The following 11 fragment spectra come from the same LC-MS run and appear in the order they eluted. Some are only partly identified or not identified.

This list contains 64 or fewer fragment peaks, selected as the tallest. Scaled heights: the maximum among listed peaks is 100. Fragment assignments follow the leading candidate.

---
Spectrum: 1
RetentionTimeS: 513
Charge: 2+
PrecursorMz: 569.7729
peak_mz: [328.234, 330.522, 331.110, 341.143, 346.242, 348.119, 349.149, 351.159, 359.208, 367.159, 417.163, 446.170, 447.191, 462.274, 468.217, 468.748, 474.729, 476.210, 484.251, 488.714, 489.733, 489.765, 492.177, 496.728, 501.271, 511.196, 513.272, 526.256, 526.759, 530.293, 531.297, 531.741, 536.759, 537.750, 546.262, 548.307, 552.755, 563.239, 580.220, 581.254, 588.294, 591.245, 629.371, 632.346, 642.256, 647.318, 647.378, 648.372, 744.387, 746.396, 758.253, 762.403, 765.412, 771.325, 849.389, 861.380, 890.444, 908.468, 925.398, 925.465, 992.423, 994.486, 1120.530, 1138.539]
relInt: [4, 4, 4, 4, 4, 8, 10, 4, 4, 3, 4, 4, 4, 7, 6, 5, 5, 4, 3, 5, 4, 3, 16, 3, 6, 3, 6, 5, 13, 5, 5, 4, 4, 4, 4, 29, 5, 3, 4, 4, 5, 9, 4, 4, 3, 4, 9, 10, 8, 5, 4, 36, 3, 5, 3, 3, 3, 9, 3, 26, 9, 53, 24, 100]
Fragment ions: no assignments
Top candidate: no reliable match

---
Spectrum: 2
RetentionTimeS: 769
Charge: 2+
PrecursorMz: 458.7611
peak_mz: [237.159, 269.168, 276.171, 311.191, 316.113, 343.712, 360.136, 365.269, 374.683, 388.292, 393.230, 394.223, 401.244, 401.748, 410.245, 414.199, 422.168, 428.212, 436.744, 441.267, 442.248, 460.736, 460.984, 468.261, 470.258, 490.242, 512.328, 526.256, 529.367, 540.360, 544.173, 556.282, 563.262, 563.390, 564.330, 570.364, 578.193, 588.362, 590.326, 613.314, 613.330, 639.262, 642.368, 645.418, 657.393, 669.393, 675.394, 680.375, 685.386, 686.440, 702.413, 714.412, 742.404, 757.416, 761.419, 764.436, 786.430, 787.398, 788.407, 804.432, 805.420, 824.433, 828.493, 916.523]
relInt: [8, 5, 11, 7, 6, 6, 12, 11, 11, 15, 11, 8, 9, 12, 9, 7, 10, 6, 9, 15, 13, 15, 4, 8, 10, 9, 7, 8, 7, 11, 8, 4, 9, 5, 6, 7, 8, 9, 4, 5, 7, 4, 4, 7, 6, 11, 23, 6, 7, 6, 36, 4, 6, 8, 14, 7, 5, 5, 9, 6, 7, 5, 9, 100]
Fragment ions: no assignments
Top candidate: unknown

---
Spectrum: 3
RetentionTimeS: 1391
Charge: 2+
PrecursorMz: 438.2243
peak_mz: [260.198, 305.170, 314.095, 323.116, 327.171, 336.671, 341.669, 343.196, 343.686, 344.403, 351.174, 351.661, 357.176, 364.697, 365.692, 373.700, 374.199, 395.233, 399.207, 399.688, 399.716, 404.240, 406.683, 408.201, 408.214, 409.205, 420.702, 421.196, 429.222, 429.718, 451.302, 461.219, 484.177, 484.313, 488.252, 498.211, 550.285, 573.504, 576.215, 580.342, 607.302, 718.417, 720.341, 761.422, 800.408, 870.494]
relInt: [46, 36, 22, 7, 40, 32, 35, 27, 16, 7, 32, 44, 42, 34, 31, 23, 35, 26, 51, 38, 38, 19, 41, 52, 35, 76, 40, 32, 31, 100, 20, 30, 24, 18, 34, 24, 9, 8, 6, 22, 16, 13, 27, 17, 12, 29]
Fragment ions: no assignments
Top candidate: unidentified

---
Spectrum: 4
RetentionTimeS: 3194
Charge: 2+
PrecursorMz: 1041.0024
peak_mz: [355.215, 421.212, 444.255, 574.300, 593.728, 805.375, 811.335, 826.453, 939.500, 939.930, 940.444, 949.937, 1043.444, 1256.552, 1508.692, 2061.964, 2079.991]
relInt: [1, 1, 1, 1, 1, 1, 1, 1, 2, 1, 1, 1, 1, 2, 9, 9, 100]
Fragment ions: no assignments
Top candidate: unassigned

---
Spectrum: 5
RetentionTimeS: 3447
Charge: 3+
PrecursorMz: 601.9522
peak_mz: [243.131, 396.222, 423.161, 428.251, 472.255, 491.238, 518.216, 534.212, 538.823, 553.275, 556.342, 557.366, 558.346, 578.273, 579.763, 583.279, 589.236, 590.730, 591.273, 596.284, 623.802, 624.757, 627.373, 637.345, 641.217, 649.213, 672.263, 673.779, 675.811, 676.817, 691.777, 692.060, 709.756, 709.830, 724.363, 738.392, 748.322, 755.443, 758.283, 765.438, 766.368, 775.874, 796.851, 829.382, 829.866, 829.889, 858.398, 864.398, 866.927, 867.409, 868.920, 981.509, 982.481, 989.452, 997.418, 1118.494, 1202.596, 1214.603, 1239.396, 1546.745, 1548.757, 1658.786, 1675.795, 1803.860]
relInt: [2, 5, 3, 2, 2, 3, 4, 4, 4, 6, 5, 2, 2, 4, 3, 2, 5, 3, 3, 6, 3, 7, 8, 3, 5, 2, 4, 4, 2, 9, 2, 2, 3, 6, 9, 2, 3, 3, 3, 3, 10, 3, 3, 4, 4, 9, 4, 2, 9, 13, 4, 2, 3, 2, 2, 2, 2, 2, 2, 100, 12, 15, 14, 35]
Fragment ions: no assignments
Top candidate: no peptide assigned

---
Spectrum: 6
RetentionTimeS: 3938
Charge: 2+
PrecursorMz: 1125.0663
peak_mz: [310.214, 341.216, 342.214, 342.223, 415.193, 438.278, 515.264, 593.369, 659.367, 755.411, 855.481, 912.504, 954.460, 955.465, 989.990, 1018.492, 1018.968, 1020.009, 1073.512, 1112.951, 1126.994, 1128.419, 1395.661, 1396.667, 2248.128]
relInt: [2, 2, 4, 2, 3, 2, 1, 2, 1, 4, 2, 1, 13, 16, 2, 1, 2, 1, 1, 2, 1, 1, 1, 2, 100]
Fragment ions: no assignments
Top candidate: not identified

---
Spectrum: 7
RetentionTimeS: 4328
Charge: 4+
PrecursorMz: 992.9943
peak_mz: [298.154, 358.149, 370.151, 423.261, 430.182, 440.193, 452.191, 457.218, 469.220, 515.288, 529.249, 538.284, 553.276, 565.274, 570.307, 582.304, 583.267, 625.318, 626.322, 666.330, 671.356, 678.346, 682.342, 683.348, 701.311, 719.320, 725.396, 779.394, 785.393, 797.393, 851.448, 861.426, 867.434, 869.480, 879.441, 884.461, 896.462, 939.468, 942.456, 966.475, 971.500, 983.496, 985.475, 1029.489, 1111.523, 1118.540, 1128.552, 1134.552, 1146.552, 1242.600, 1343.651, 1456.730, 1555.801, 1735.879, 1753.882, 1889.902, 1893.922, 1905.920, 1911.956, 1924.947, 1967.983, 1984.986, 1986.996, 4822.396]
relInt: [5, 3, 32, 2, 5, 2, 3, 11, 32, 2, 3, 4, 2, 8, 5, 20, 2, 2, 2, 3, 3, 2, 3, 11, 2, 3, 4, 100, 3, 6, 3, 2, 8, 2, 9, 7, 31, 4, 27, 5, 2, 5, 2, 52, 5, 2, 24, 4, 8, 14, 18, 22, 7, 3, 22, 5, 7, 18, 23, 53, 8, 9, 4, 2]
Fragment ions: no assignments
Top candidate: no reliable match

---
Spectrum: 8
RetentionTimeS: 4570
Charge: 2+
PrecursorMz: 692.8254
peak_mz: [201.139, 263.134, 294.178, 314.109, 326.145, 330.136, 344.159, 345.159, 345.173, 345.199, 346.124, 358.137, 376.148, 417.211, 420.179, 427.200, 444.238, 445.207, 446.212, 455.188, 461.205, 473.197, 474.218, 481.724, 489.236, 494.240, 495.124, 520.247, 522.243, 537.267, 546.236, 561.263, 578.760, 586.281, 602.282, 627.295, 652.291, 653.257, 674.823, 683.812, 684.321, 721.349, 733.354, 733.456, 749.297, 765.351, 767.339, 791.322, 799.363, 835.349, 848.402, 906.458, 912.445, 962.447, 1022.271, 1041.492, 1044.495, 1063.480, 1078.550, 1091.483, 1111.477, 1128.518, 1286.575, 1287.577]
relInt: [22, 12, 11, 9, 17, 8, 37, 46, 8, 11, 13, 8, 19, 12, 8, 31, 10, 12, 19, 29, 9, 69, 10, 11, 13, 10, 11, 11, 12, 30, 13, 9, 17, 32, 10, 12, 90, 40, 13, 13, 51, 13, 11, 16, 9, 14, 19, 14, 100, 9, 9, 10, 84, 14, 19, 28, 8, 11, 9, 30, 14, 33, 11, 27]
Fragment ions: no assignments
Top candidate: no reliable match

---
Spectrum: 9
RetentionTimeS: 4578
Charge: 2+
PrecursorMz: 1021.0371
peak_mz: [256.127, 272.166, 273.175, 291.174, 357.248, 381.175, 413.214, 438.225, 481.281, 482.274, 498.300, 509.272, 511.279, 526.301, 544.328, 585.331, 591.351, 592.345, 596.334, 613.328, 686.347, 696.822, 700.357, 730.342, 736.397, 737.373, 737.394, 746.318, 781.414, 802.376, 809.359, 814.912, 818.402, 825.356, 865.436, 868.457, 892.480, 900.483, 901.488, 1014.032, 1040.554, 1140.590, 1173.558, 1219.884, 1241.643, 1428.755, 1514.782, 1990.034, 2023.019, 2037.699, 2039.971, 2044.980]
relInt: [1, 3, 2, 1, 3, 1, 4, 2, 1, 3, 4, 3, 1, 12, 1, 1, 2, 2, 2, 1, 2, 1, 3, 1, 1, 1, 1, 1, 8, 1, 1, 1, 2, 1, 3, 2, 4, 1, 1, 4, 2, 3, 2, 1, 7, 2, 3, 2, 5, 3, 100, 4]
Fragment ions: no assignments
Top candidate: no peptide assigned
Seems to contain ions of: ANINLSSVTTFETAAYLPK/2 at m/z 1020.54, with y3 357.248, b4 413.214, b5 526.301, y5 591.351, b6 613.328, y8 892.480, b9 900.483, y10 1140.590, y11 1241.643, y14 1514.782

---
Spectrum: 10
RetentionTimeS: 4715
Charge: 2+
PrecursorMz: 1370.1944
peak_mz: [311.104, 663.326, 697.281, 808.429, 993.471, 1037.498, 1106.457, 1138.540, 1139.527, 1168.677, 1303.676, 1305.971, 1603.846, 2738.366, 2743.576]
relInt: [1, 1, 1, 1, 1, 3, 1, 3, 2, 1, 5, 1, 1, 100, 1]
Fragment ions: no assignments
Top candidate: none found

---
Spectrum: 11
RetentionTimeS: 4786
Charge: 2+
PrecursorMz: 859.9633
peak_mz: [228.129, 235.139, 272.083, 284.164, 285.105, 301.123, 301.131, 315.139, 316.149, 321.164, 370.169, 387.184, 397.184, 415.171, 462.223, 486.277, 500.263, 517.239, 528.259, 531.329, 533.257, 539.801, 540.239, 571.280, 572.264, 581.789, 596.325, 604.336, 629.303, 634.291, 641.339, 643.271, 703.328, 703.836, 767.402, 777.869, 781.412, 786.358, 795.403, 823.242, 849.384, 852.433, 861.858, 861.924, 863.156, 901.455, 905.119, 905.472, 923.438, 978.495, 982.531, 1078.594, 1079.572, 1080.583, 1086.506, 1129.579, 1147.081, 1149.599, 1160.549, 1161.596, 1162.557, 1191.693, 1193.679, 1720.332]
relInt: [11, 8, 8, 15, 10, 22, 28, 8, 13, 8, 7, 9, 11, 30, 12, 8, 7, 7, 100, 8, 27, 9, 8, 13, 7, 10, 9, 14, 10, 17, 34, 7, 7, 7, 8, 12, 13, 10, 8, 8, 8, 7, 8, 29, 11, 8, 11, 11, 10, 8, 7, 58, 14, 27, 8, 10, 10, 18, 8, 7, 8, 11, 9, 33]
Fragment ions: no assignments
Top candidate: unknown

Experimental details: The analysed material came from Flavobacterium johnsoniae. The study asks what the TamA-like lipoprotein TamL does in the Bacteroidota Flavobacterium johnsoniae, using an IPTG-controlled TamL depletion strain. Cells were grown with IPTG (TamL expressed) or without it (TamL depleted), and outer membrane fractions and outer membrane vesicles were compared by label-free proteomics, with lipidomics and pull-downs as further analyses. The sample: medium: CYE medium. Enzyme: trypsin. Recorded on timsTOF Pro.